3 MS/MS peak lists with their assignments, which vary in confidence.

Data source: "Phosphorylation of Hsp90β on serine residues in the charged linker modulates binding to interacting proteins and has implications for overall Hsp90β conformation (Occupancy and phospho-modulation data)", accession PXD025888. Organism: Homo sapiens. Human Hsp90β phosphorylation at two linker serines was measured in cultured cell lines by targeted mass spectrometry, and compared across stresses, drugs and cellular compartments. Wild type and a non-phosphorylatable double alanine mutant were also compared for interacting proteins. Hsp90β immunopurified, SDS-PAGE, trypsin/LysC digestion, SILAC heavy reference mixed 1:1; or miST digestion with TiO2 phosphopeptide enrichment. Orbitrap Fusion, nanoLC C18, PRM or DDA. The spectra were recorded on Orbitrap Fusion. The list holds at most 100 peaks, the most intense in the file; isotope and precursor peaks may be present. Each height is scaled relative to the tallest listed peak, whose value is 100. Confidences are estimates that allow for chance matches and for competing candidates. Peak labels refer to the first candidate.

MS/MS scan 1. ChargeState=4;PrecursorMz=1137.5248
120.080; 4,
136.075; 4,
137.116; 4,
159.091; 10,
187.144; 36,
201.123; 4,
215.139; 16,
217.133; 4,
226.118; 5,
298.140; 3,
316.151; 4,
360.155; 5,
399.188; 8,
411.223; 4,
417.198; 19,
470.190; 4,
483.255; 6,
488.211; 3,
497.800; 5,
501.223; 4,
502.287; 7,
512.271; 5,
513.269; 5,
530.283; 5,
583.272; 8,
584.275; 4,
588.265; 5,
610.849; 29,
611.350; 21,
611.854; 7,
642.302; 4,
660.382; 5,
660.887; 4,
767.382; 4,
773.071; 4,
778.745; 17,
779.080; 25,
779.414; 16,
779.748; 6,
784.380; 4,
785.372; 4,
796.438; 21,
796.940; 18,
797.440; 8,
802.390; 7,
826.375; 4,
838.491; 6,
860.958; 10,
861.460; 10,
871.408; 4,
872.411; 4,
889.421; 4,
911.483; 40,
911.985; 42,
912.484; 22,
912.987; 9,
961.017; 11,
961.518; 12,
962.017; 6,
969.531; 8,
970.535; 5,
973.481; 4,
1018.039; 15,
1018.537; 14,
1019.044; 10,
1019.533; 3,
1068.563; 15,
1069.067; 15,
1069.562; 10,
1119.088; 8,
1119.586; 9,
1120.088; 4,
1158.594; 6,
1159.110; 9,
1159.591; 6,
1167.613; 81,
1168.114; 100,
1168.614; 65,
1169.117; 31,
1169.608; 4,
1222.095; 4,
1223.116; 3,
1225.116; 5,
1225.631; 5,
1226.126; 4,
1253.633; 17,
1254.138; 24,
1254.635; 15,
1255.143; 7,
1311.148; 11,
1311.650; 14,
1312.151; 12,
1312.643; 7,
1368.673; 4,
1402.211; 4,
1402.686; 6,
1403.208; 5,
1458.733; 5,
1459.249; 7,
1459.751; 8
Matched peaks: Imm-F at 120.080; Imm-W at 159.091; a_2 at 187.144; int LS at 201.123; b_2 at 215.139; int LSD-H2O at 298.140; int LSD at 316.151; int SNAS at 360.155; b_4-H2O at 399.188; b_4 at 417.198; y_8++ at 497.800; a_5 at 502.287; int PTTNV at 513.269; b_5 at 530.283; y_10++ at 610.849; y_10++ isotope at 611.350; y_10++ 2nd isotope at 611.854; y_11++ at 660.382; y_11++ isotope at 660.887; y_21+++ at 778.745; y_21+++ isotope at 779.080; y_21+++ 2nd isotope at 779.414; y_21+++ 3rd isotope at 779.748; b_8-H2O at 784.380; b_8-NH3 at 785.372; y_14++ at 796.438; y_14++ isotope at 796.940; y_14++ 2nd isotope at 797.440; b_8 at 802.390; y_7 at 838.491; y_15++ at 860.958; y_15++ isotope at 861.460; b_9-H2O at 871.408; b_9-H2O isotope at 872.411; b_9 at 889.421; y_16++ at 911.483; y_16++ isotope at 911.985; y_16++ 2nd isotope at 912.484; y_16++ 3rd isotope at 912.987; y_17++ at 961.017; y_17++ isotope at 961.518; y_17++ 2nd isotope at 962.017; y_18++ at 1018.039; y_18++ isotope at 1018.537; y_18++ 2nd isotope at 1019.044; y_18++ 3rd isotope at 1019.533; y_19++ at 1068.563; y_19++ isotope at 1069.067; y_19++ 2nd isotope at 1069.562; y_20++ at 1119.088; y_20++ isotope at 1119.586; y_20++ 2nd isotope at 1120.088; y_21-NH3++ at 1159.110; y_21++ at 1167.613; y_21++ isotope at 1168.114; y_21++ 2nd isotope at 1168.614; y_21++ 3rd isotope at 1169.117; y_22++ at 1225.116; y_22++ isotope at 1225.631; y_22++ 2nd isotope at 1226.126; y_23++ at 1253.633; y_23++ isotope at 1254.138; y_23++ 2nd isotope at 1254.635; y_23++ 3rd isotope at 1255.143; y_24++ at 1311.148; y_24++ isotope at 1311.650; y_24++ 2nd isotope at 1312.151; y_24++ 3rd isotope at 1312.643; y_26-H3PO4++ at 1402.211; y_27-H3PO4++ at 1458.733; y_27-H3PO4++ isotope at 1459.249; y_27-H3PO4++ 2nd isotope at 1459.751
Sequence: TLSDISNASSS[+79.9663]FGWLS[+79.9663]LDGDPTTNVTEGSQVPERPPKPFPR, low; or TLSDISNASS[+79.9663]SFGWLS[+79.9663]LDGDPTTNVTEGSQVPERPPKPFPR, very low; or TLSDISNAS[+79.9663]SSFGWLS[+79.9663]LDGDPTTNVTEGSQVPERPPKPFPR, very low
Precursor neutral mass: 4546.070 Da

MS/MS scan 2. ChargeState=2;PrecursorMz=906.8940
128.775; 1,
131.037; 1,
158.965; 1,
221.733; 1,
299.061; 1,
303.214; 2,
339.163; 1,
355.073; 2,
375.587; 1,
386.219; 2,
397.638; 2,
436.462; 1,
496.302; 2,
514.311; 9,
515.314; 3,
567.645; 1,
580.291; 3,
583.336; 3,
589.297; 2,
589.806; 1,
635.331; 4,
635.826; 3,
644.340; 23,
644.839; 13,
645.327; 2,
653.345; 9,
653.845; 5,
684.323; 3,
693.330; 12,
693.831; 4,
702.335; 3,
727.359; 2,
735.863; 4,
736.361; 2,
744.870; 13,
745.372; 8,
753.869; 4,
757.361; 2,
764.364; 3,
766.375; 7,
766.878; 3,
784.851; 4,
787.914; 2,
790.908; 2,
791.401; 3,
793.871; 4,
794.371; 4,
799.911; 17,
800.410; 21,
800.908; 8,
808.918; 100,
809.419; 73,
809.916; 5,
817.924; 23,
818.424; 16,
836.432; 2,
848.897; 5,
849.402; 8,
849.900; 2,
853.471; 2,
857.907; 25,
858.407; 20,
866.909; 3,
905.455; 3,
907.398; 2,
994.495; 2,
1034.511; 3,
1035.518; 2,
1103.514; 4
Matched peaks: nothing assigned
Sequence: no reliable match
Precursor neutral mass: 1811.773 Da

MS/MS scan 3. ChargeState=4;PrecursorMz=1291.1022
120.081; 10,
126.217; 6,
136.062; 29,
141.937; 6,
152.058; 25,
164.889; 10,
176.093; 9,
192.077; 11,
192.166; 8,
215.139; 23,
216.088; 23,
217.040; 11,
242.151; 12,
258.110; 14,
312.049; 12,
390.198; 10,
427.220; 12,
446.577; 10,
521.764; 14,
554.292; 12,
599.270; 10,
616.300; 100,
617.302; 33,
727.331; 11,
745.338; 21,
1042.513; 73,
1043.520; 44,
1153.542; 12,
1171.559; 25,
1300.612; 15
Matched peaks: nothing assigned
Sequence: unidentified
Precursor neutral mass: 5160.380 Da